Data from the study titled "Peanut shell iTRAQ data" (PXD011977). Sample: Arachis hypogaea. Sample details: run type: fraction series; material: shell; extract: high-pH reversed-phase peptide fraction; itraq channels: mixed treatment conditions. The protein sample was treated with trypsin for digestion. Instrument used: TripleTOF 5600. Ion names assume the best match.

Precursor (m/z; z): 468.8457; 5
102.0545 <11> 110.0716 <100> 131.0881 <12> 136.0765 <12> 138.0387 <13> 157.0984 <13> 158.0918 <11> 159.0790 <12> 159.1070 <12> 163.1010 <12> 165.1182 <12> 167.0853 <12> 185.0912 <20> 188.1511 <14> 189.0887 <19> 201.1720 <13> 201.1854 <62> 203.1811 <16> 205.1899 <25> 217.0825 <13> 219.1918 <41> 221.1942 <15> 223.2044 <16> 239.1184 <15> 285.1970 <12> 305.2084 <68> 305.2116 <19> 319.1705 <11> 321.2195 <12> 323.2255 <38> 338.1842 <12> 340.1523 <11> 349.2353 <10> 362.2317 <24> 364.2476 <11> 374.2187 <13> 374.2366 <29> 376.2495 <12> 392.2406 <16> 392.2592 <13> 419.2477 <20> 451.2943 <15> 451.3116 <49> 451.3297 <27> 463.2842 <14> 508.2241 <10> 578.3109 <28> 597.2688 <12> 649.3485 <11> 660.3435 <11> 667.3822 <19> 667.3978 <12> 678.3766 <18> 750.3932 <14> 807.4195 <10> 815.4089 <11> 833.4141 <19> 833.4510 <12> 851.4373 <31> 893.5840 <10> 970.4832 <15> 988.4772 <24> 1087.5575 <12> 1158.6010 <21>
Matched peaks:
* 451.31 = y1
* 667.40 = y3
* 392.24 = b1
* 463.28 = b2
* 578.31 = b3
* 649.35 = b4
* 750.39 = b5
* 851.44 = b6
* 1087.56 = b8
* 1158.60 = b9
* 833.41 = b6-H2O
* 970.48 = b7-H2O
* 364.25 = a1
* 338.18 = internal THV
* 102.05 = imm E
* 110.07 = imm H
* 305.21 = cleaved tag
Candidate: [iTRAQ8plex]-SADATTHVAPSETTSEK[iTRAQ8plex] (very strong, 99%)
PTMs: an iTRAQ 8-plex tag on the N-terminus and an iTRAQ 8-plex tag on K17
Elemental formula: C84[13C]14H162N26[15N]2O37
Theoretical neutral mass: 2339.2066 Da
Precursor mass error: -6.2 ppm
Matched intensity: 32%
Precursor neutral mass: 2339.192 Da